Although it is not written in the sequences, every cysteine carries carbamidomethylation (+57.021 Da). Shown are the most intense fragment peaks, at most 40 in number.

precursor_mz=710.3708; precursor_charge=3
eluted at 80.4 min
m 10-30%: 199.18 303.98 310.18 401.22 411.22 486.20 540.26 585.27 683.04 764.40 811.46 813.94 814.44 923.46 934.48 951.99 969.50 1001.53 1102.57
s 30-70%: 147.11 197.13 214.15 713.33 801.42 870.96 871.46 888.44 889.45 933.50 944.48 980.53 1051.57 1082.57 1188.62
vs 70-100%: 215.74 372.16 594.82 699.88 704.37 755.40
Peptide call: QLM(+15.99)NVEPIHADVLLETYK
Confidence in the match: 99%
Error: +1.5 ppm
Bond coverage: 11 of 17
Protein match: Receptor-type tyrosine-protein phosphatase C (PTPRC, A0AAA9S9Q3)
Taxon: Bos taurus
Precursor neutral mass: 2128.091 Da
Residues the ladder does not order: Q1-L2, P7-I8, D11-E15
Annotation: 704.37 is prec-H2O^3; 755.40 is y13-H2O^2; 372.16 is b3-NH3; 699.88 is y12^2; 594.82 is y10^2; 1051.57 is y9; 871.46 is y15^2 13C; 147.11 is y1; 1188.62 is y10; 944.48 is y16^2; 870.96 is y15^2; 980.53 is y8; 214.15 is a2; 713.33 is b6-H2O; 923.46 is b8-H2O; 764.40 is y13^2; 411.22 is y3; 585.27 is b5-NH3; 310.18 is y2; 813.94 is y14^2; 486.20 is b4-NH3
Likely interfering peptide: GLFTISPETGEIR, 2+, precursor 710.38. Ions: 801.42 is y7; 888.44 is y8; 1001.53 is y9; 1102.57 is y10

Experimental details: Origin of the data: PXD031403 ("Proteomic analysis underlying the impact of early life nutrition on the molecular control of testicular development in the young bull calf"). Source species: Bos taurus. Sample details: material: testes parenchyma. Enzymatic digestion was performed using trypsin. Acquisition: HCD on Q Exactive.